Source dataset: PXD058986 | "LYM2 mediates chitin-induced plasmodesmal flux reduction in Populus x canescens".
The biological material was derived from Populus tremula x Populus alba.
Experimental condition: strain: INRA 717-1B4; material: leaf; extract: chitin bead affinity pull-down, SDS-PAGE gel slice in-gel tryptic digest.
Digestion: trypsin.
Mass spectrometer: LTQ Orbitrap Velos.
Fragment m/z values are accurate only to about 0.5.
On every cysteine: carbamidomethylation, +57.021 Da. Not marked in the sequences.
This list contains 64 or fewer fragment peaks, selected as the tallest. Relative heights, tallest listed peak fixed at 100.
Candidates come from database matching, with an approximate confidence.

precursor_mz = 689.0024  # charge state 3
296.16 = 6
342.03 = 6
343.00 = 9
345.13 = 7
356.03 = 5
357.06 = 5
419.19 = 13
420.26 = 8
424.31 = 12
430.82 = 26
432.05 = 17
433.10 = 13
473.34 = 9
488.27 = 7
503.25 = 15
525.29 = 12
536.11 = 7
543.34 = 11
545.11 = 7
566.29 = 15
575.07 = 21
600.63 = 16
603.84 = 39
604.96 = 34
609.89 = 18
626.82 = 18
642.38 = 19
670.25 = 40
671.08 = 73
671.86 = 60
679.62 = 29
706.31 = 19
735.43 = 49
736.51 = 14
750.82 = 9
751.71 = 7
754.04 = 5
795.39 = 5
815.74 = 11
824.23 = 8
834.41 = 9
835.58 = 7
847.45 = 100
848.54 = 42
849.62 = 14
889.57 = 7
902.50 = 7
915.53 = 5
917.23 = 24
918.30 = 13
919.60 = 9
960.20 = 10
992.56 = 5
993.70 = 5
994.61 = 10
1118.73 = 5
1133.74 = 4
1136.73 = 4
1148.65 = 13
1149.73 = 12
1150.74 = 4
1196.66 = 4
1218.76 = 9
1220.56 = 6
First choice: RSSGGM[+15.9949]GGPGGPGFPLAFGQSK 90%
Formula: C89H137N27O28S | Theoretical neutral mass: 2063.9847 Da | Precursor mass error: +0.3 ppm | Intensity explained: 33% | Bond coverage: 8 of 21 | Observed mass: 2063.985 Da | Stretches of unproven order: R1-G8, P9-G10, P12-G13, P15-A17, G19-S21
Assignments:
ion	m/z
y4+	419.19
y5+ +F	566.29
y8+ +PLA	847.45
y8++	424.31
y9+ +F	994.61
y11+ +PG	1148.65
y11++	575.07
b8+	706.31
b10++ +PG	430.82
b13++ +GPG	536.11
b14++ +F	609.89
b17++ +PLA	750.82
b21++	960.20
y3-NH3+	345.13
y20-H2O++	902.50
y8+ iso1	848.54
y11+ iso1	1149.73